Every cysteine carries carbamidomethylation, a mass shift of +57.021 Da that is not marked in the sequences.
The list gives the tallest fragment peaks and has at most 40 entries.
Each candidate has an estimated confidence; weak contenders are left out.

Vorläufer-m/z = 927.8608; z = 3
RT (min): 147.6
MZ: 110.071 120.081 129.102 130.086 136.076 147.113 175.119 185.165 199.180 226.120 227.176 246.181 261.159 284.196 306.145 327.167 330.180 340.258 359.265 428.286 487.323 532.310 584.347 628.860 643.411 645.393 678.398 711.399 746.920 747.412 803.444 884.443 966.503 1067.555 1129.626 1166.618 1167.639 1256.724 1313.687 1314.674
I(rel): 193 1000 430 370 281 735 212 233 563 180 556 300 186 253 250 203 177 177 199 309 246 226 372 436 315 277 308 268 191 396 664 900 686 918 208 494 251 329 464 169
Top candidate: LILTGFPQTTLAVLFVTYCGVQLVK
Assignment confidence: 0.99
Elemental formula: C132H213N29O34S; Monoisotopic mass: 2780.5550 Da; Precursor error: +2.0 ppm; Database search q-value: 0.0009; From protein: Protein-cysteine N-palmitoyltransferase HHAT-like protein (Hhatl, Q9D1G3); Position in protein: 459-483; Taxon: Mus musculus; Residues the ladder does not order: T4-F6, P7-A12, V13-L14, G20-V21
Marked peaks:
m/z 120.081: imm. F
m/z 129.102: y1-H2O
m/z 130.086: y1-NH3
m/z 136.076: imm. Y
m/z 147.113: y1
m/z 199.180: a2
m/z 226.120: int. PQ
m/z 227.176: b2
m/z 246.181: y2
m/z 261.159: int. LF
m/z 284.196: int. LAV
m/z 306.145: int. TGF
m/z 327.167: int. PQT
m/z 340.258: b3
m/z 359.265: y3
m/z 487.323: y4
m/z 643.411: y6
m/z 645.393: b6
m/z 803.444: y7
m/z 966.503: y8
m/z 1067.555: y9
m/z 1166.618: y10
m/z 1256.724: b12
m/z 1313.687: y11

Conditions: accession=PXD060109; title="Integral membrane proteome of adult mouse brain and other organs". Organism of origin: Mus musculus. Recorded for this sample: genotype: wild type; material: heart; extract: integral membrane fraction (carbonate-extracted); time: adult. Digestion of the proteins employed trypsin.